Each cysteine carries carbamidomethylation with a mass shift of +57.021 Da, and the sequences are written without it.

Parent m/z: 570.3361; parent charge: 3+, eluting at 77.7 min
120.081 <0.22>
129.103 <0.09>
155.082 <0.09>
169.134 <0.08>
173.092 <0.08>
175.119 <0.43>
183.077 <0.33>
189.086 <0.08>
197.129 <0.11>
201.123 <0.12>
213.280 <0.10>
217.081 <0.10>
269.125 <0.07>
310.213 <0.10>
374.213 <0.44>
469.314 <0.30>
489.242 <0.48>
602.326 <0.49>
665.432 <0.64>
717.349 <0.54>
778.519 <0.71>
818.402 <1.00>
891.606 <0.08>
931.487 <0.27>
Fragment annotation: 175.119: y1 +R, 374.213: y3 +QA, 489.242: y4 +D, 602.326: y5 +L, 717.349: y6 +D, 818.402: y7 +T, 931.487: y8 +I, 469.314: b4, 665.432: b6 +PV, 778.519: b7 +L, 891.606: b8 +I, 169.134: internal-VP-CO, 189.086: internal-TD-CO, 197.129: internal-VP, 217.081: internal-TD, 310.213: internal-PVL
Matches:
#1 KLQVPVLITDLDQAR, 0.99
Formula: C76H133N21O23; Theoretical neutral mass: 1707.9883 Da; Precursor error: -1.1 ppm; Bond coverage: 9 of 14; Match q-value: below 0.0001; Residues the ladder does not order: K1-V4, P5-V6, Q13-A14

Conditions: Organism of origin: Microbacterium sp. Experimental condition: strain: HG3. Enzyme used for proteolysis: trypsin. MS instrument: Q Exactive HF.